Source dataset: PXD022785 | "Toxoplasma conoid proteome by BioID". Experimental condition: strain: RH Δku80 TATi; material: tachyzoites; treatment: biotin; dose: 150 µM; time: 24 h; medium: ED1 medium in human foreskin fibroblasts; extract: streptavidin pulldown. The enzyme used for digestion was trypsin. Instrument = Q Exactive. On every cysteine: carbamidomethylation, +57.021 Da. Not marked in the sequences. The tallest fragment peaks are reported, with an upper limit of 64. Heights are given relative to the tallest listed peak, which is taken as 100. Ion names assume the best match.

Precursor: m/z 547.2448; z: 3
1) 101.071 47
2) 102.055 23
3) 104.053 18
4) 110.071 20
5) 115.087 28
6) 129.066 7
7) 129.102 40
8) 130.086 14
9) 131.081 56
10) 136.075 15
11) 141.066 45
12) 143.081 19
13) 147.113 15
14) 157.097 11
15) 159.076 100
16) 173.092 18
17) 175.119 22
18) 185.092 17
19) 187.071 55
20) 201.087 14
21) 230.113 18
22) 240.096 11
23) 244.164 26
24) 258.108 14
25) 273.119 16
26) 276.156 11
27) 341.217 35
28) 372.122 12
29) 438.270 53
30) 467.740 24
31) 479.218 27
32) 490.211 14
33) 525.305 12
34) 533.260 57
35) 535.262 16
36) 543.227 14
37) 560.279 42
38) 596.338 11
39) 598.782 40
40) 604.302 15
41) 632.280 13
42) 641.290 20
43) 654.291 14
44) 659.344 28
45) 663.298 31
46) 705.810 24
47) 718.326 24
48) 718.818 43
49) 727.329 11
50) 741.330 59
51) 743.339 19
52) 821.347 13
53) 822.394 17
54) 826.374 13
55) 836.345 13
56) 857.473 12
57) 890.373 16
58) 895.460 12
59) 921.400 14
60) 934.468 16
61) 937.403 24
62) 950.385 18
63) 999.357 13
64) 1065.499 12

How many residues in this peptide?
15 amino acid residues.

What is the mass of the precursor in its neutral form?
Taking the proton mass 1.00728 off the m/z and then multiplying by 3 gives 1638.713 Da.

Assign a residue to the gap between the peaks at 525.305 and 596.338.
The peaks are 71.033 apart, matching alanine (A) with residue mass 71.037.

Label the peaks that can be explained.
147.113 [y1] | 244.164 [y2] | 341.217 [y3] | 438.270 [y4] | 525.305 [y5] | 596.338 [y6] | 934.468 [y9] | 467.740 [y9 2+] | 533.260 [y10 2+] | 598.782 [y11 2+] | 663.298 [y12 2+] | 727.329 [y13 2+] | 187.071 [b2] | 129.102 [y1-H2O] | 130.086 [y1-NH3] | 654.291 [y12-H2O 2+] | 718.326 [y13-H2O 2+] | 718.818 [y13-NH3 2+] | 159.076 [a2] | 157.097 [int(SP-CO)] | 185.092 [int(SP)] | 230.113 [int(EQ-CO)] | 240.096 [int(EQ-H2O)] | 258.108 [int(EQ)] | 101.071 [imm Q] | 102.055 [imm E] | 104.053 [imm M] | 110.071 [imm H]

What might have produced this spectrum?
- GEQEMMSNHASPPPK (secure, 99%)